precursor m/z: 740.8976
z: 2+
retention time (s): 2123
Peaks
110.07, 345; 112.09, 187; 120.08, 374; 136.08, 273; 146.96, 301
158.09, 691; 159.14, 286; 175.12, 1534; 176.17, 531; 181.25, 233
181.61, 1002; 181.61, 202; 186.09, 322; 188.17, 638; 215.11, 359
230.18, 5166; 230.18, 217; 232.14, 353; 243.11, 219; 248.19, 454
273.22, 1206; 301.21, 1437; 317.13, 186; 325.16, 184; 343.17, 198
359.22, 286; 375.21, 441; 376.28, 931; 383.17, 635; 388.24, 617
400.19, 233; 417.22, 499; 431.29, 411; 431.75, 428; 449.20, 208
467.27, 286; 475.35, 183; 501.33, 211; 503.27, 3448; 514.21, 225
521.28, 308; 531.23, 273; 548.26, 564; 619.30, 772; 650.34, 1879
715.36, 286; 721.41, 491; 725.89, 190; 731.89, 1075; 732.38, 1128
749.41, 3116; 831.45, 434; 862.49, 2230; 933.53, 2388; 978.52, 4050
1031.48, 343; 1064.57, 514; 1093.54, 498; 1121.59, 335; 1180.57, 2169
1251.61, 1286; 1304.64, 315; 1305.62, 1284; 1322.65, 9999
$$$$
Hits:
  [TMT6plex]-ASDFVLAMGQGR: near certain
Theoretical neutral mass: 1479.7707 Da; Explained intensity: 53%; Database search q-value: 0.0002; From protein: Trigger factor (tig, P0A851); Taxon: Escherichia coli; Neutral mass: 1479.781 Da
Assignments: 112.09 immonium R-NH3, 120.08 immonium F, 158.09 y1-NH3, 175.12 y1, 186.09 int. GQ, 215.11 y2-NH3, 232.14 y2, 243.11 int. GQG, 301.21 b1, 317.13 int. MGQ, 343.17 y3-NH3, 388.24 b2, 400.19 y4-NH3, 417.22 y4, 449.20 int. SDFV, 503.27 b3, 531.23 y5-NH3, 548.26 y5, 619.30 y6, 650.34 b4, 715.36 y7-NH3, 731.89 prec-H2O++, 732.38 y7, 749.41 b5, 831.45 y8, 862.49 b6, 933.53 b7, 978.52 y9, 1064.57 b8, 1093.54 y10, 1121.59 b9, 1180.57 y11

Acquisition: The sample derives from Escherichia coli. Sample details: strain: DH5-alpha; material: cell lysate digest; medium: LB broth. Digested with trypsin. Instrument: Orbitrap Fusion, HCD.